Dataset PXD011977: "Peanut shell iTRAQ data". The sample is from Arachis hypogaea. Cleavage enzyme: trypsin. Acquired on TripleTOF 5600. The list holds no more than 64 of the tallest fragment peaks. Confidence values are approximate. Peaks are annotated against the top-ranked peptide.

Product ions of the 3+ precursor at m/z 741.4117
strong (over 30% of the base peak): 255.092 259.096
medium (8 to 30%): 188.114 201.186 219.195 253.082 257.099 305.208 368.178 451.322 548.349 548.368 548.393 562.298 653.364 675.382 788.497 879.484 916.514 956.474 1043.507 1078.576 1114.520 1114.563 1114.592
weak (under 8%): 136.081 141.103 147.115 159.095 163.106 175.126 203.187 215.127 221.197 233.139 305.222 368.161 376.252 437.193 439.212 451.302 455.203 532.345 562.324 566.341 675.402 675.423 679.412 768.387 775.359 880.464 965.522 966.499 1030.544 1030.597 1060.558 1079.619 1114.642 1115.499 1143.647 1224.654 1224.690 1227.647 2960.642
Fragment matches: y1 +K(itraq8) = 451.32, y2 +P = 548.37, y5 +DSE = 879.48, y7 +SL = 1079.62, b1 +(itraq8)-A = 376.25, b3 +AD = 562.32, b4 +L = 675.40, b5 +L = 788.50, b7 +QN = 1030.60, b8 +L = 1143.65
Peptide: (itraq8)-AADLLQNLSLDSEPK(itraq8)
P(correct): 0.99
Could also be: none close
Mods: an iTRAQ 8-plex tag on the N-terminus and an iTRAQ 8-plex tag on K15 | Formula: C83[13C]14H164N24[15N]2O32 | Theoretical neutral mass: 2221.2415 Da | Matched intensity: 17% | Bond coverage: 9 of 14 | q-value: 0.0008 | Order not fixed by the main ion series: A2-D3, Q6-N7, S9-L10, D11-E13